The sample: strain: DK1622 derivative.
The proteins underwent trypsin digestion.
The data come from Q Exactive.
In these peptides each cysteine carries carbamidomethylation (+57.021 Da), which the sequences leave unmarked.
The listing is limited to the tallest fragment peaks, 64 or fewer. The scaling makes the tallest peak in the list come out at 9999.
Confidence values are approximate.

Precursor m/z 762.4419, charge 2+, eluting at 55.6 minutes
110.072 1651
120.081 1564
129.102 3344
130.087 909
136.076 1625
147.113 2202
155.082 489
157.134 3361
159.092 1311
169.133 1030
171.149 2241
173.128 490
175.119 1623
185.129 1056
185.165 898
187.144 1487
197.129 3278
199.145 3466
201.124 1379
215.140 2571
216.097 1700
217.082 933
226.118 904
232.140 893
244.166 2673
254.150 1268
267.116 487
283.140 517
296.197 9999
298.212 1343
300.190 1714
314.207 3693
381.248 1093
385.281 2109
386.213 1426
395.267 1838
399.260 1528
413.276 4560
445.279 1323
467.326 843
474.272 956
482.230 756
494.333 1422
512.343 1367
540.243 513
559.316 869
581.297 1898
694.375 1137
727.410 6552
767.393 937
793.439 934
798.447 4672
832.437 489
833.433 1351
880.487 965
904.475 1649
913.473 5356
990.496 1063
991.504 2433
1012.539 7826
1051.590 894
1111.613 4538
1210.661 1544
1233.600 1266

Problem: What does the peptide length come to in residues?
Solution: Residues: 15.

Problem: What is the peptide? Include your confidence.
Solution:
  LTVVVVDAPANAQVK, 99%

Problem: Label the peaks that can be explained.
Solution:
mz,ion
147.113,y1 +K
445.279,y4 +AQV
559.316,y5 +N
727.410,y7 +PA
798.447,y8 +A
913.473,y9 +D
1012.539,y10 +V
1111.613,y11 +V
215.140,b2 +LT
314.207,b3 +V
413.276,b4 +V
512.343,b5 +V
129.102,y1-H2O
130.087,y1-NH3
197.129,b2-H2O
296.197,b3-H2O
395.267,b4-H2O
494.333,b5-H2O
187.144,a2
385.281,a4
171.149,int(VV-CO)
173.128,int(TV-CO)
199.145,int(VV)
201.124,int(TV)
283.140,int(PAN)
298.212,int(VVV)
300.190,int(TVV)
399.260,int(TVVV)